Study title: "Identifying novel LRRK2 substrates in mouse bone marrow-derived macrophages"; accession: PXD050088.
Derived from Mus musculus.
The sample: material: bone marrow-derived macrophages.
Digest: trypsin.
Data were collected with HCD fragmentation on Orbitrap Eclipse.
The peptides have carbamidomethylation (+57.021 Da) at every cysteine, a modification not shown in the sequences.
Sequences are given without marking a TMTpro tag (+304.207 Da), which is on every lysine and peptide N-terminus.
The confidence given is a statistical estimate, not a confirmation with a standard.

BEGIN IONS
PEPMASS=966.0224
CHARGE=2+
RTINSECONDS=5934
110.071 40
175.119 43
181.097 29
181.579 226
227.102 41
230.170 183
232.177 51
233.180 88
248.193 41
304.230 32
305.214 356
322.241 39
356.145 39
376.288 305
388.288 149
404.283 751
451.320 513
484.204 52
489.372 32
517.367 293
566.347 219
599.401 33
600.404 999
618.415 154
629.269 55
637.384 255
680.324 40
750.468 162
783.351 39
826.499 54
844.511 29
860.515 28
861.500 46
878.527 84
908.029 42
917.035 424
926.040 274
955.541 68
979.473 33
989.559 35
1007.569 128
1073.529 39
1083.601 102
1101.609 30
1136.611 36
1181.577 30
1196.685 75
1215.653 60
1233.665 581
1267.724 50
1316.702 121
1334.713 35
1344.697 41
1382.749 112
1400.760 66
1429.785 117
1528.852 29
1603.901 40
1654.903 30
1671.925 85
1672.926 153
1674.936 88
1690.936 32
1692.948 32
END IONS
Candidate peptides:
1. VLT[Phospho]PEEQLADK - confident, 99%
PTMs: phosphorylation on T3; Molecular formula: C70[13C]14H142N15[15N]4O29P; Precursor error: -0.4 ppm; Explained intensity: 73%; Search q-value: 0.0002; Observed mass: 1930.030 Da
Peak identities: {"b3-H3PO4": 600.40, "b1": 404.28, "y8": 1233.67, "y1": 451.32, "p-H3PO4++": 917.04, "cleaved tag": 305.21, "a1": 376.29, "b2": 517.37, "y3": 637.38, "y2": 566.35, "y4": 750.47, "y6": 1007.57, "y9-H3PO4": 1316.70, "y10-H3PO4": 1429.79, "b10-H3PO4": 1382.75, "b7-H3PO4": 1083.60, "y5": 878.53, "b8-H3PO4": 1196.69, "b6-H3PO4": 955.54, "y8-H2O": 1215.65, "b5-H3PO4": 826.50, "int PEEQ": 484.20, "b9-H3PO4": 1267.72, "y5-NH3": 861.50, "int PE": 227.10, "int PEE": 356.15, "y7": 1136.61, "y6-H2O": 989.56, "a2": 489.37, "b7": 1181.58, "y5-H2O": 860.52}